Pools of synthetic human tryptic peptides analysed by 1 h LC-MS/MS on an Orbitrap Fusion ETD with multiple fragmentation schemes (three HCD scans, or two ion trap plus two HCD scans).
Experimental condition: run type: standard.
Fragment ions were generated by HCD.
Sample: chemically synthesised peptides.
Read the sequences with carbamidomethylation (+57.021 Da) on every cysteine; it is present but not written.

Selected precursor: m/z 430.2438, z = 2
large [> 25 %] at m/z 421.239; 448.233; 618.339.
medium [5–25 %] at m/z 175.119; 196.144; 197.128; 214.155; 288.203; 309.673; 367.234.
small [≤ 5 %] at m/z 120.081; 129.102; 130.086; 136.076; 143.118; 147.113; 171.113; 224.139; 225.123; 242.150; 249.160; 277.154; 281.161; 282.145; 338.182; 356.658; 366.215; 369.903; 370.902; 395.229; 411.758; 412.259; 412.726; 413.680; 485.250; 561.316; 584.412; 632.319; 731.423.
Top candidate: QLGLCLR (prob. 99%)
Mass error: -1.8 ppm | Bond coverage: 6 of 6 | Precursor neutral mass: 858.473 Da
Fragment annotation: 143.12 -> int. LG-CO, 171.11 -> int. LG, 175.12 -> y1, 214.16 -> a2, 224.14 -> b2-H2O, 225.12 -> b2-NH3, 242.15 -> b2, 281.16 -> y4^2, 282.15 -> b3-NH3, 288.20 -> y2, 309.67 -> y5^2, 366.22 -> y6^2, 395.23 -> b4-NH3, 412.26 -> b4, 421.24 -> precursor-H2O^2, 448.23 -> y3, 561.32 -> y4, 618.34 -> y5, 731.42 -> y6